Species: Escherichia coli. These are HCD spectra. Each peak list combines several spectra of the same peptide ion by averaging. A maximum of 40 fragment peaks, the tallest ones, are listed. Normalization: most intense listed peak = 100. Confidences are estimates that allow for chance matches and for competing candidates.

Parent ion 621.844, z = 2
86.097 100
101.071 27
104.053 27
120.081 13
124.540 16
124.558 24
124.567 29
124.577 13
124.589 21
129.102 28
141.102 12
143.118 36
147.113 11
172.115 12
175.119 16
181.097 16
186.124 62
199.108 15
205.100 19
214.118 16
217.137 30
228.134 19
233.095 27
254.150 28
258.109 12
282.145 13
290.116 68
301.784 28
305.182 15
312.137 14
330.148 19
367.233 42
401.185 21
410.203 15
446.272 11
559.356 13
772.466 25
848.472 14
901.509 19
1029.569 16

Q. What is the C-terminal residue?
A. Arginine (R).

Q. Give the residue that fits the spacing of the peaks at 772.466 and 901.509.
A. Observed 129.043, residue mass 129.043, matched to glutamate (E).

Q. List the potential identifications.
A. {"NVQEGGVLASLR": "99%"}

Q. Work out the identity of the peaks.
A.
y1	175.12
y4	446.27
y5	559.36
y8	772.47
y9	901.51
y10	1029.57
b2	214.12
a2	186.12
imm L/I	86.10
imm Q	101.07

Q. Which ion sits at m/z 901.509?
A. Peak m/z 901.509 -> y9: the last 9 residues (EGGVLASLR), charge 1+.